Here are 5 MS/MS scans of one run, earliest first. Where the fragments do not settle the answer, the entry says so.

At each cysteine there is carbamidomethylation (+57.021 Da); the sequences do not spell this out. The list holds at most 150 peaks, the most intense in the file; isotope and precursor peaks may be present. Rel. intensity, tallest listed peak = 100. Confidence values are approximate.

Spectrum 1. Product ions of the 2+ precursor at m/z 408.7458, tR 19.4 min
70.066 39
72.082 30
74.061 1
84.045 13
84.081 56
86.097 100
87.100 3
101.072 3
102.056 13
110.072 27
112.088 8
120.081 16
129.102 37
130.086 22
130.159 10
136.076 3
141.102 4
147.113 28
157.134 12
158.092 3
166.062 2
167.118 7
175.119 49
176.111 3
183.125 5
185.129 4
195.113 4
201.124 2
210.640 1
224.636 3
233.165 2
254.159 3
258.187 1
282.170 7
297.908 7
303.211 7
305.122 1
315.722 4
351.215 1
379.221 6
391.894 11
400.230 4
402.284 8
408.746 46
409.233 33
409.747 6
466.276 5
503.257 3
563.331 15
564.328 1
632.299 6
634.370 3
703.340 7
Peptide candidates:
  [Delta:H(2)C(2)]-RAPPPPR (prob. 75%)
Assignments: imm(P) = 70.07 | imm(R-NH3) = 112.09 | y1-NH3+ = 158.09 | y1+ = 175.12 | b1+ = 183.13 | b4++ = 224.64 | b2+ = 254.16 | y5++ = 282.17 | b3+ = 351.22 | parent-NH3++ = 400.23 | parent++ = 408.75 | y4+ = 466.28 | y5+ = 563.33 | y6+ = 634.37

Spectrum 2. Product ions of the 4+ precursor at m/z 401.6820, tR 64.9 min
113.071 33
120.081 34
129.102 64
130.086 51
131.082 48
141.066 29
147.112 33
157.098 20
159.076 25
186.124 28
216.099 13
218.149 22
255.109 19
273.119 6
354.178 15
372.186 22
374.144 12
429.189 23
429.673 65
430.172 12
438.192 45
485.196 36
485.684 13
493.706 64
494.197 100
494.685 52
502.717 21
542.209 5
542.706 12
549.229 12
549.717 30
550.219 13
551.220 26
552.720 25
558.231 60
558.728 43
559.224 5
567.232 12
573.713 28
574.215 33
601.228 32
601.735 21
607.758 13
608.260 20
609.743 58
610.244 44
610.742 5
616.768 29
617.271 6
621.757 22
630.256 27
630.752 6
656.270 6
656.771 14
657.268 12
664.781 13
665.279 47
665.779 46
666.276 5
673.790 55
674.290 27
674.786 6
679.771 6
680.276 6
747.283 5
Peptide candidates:
  VGTNVEEAFQCIAK with a calcium ion in place of two protons (+37.947 Da) (unlocalised) (prob. 90%)
Assignments: imm(F) = 120.08 | a2+ = 129.10 | y1-NH3+ = 130.09 | GT-CO internal = 131.08 | GT-H2O internal = 141.07 | y1+ = 147.11 | b2+ = 157.10 | GT internal = 159.08 | TN internal = 216.10 | y2+ = 218.15 | GTN-H2O internal = 255.11 | GTN internal = 273.12 | b4-H2O+ = 354.18 | b4+ = 372.19 | y8-H2O++ = 493.71 | y8-NH3++ = 494.20 | y8++ = 502.72 | y9-H2O++ = 558.23 | y9-H2O++ 13C = 558.73 | y9++ = 567.23 | y10-H2O++ = 607.76 | y10-NH3++ = 608.26 | y10++ = 616.77 | y10++ 13C = 617.27 | y11-H2O++ = 664.78 | y11-NH3++ = 665.28 | y11-NH3++ 13C = 665.78 | y11-NH3++ 13C2 = 666.28 | y11++ = 673.79 | y11++ 13C = 674.29 | y11++ 13C2 = 674.79

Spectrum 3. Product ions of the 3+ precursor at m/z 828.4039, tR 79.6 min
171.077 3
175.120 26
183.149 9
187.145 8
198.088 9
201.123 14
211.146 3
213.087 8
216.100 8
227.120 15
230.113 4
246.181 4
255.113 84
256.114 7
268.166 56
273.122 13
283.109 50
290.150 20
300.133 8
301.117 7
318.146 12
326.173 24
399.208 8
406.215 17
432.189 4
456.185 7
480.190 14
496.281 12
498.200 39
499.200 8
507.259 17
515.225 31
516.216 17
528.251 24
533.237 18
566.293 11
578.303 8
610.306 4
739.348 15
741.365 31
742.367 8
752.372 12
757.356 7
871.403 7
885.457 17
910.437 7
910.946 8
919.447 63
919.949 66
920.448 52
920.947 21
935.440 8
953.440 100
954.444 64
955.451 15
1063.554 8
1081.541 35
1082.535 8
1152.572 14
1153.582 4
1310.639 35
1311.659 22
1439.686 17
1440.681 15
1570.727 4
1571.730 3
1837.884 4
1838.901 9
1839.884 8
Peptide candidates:
  [Acetyl]-QFNTIPGLMEGTAKPDYATCVK (prob. 85%)
Assignments: b1+ = 171.08 | IP-CO internal = 183.15 | NT-H2O internal = 198.09 | IP internal = 211.15 | PD internal = 213.09 | NT internal = 216.10 | GTA internal = 230.11 | y2+ = 246.18 | IPG internal = 268.17 | a2+ = 290.15 | b2-H2O+ = 300.13 | b2-NH3+ = 301.12 | b2+ = 318.15 | PGLM internal = 399.21 | y3+ = 406.22 | b3+ = 432.19 | y4+ = 507.26 | b4-H2O+ = 515.23 | b4-NH3+ = 516.22 | PGLME internal = 528.25 | b4+ = 533.24 | y5+ = 578.30 | y6+ = 741.37 | y6+ 13C = 742.37 | y17-H2O++ = 910.44 | y17-H2O++ 13C = 910.95 | y17++ = 919.45 | y17++ 13C = 919.95 | y17++ 13C2 = 920.45 | y17++ 13C3 = 920.95 | y8-H2O+ = 935.44 | y8+ = 953.44 | y8+ 13C = 954.44 | y8+ 13C2 = 955.45 | y9+ = 1081.54 | y9+ 13C = 1082.54 | y10+ = 1152.57 | y10+ 13C = 1153.58 | y12+ = 1310.64 | y13+ = 1439.69 | y13+ 13C = 1440.68 | y14+ = 1570.73 | y14+ 13C = 1571.73 | y17+ = 1837.88 | y17+ 13C = 1838.90

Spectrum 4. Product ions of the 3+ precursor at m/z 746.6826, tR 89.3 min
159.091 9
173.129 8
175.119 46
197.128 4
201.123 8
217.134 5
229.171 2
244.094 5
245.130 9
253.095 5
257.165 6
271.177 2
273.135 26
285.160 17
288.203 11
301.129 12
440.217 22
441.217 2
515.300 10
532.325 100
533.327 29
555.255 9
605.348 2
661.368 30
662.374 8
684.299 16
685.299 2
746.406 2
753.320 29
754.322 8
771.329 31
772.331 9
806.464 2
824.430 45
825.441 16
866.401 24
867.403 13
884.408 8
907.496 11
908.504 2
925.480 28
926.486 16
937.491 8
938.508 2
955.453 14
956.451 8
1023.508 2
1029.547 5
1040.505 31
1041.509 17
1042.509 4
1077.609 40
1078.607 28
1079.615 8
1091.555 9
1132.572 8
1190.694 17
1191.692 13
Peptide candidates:
  [Acetyl]-LFHDESLANEDTYEPFLR (prob. 85%)
Assignments: SL-CO internal = 173.13 | y1+ = 175.12 | SL internal = 201.12 | PF-CO internal = 217.13 | NE internal = 244.09 | PF internal = 245.13 | HD internal = 253.10 | y2-NH3+ = 271.18 | b2-H2O+ = 285.16 | y2+ = 288.20 | y4-NH3+ = 515.30 | y4+ = 532.33 | y4+ 13C = 533.33 | b4+ = 555.26 | y5+ = 661.37 | y5+ 13C = 662.37 | b5+ = 684.30 | b5+ 13C = 685.30 | b6-H2O+ = 753.32 | b6-H2O+ 13C = 754.32 | b6+ = 771.33 | b6+ 13C = 772.33 | y6+ = 824.43 | b7-H2O+ = 866.40 | b7-H2O+ 13C = 867.40 | b7+ = 884.41 | y7+ = 925.48 | y7+ 13C = 926.49 | b8+ = 955.45 | b8+ 13C = 956.45 | y8+ = 1040.51 | y8+ 13C = 1041.51 | y8+ 13C2 = 1042.51

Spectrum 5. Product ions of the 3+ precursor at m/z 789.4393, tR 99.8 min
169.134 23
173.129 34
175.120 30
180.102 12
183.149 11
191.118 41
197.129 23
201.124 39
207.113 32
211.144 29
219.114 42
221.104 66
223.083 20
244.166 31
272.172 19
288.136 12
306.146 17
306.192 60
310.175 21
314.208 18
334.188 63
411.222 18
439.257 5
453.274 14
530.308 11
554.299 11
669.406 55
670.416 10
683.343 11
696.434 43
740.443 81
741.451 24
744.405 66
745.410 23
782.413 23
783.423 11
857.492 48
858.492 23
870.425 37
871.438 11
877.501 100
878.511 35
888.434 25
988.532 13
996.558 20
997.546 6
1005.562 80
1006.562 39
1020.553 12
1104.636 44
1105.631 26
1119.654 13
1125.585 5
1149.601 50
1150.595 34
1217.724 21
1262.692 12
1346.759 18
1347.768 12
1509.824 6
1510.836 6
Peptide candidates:
  [Delta:H(2)C(2)]-HGLPVVDLYELVQHAGNILPR (prob. 60%)
Assignments: PV-CO internal = 169.13 | y1+ = 175.12 | LP-CO internal = 183.15 | PV internal = 197.13 | LP internal = 211.14 | b2+ = 221.10 | y2+ = 272.17 | a3+ = 306.19 | b3+ = 334.19 | PVVD internal = 411.22 | y8++ = 439.26 | b5+ = 530.31 | y6+ = 669.41 | y7+ = 740.44 | y7+ 13C = 741.45 | b7+ = 744.41 | b7+ 13C = 745.41 | b8+ = 857.49 | b8+ 13C = 858.49 | y8+ = 877.50 | y8+ 13C = 878.51 | y9-NH3+ = 988.53 | y9+ = 1005.56 | y9+ 13C = 1006.56 | b9+ = 1020.55 | y10+ = 1104.64 | y10+ 13C = 1105.63 | b10+ = 1149.60 | b10+ 13C = 1150.60 | y11+ = 1217.72 | b11+ = 1262.69 | y12+ = 1346.76 | y12+ 13C = 1347.77 | y13+ = 1509.82 | y13+ 13C = 1510.84

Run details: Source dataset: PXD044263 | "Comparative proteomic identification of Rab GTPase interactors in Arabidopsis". The sample derives from Arabidopsis thaliana. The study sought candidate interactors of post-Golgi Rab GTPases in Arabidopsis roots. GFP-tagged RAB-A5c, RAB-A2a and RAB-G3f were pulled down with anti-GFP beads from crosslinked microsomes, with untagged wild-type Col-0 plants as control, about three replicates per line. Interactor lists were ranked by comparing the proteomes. Experimental condition: strain: Col-0; material: roots; treatment: naphthyl acetic acid; dose: 5 µM; time: 3 days after treatment (17 days growth); medium: 0.3x Murashige and Skoog, 1% sucrose, liquid; extract: anti-GFP co-immunoprecipitation of crosslinked microsomes. For digestion, trypsin was used. The measurements were made on Q Exactive.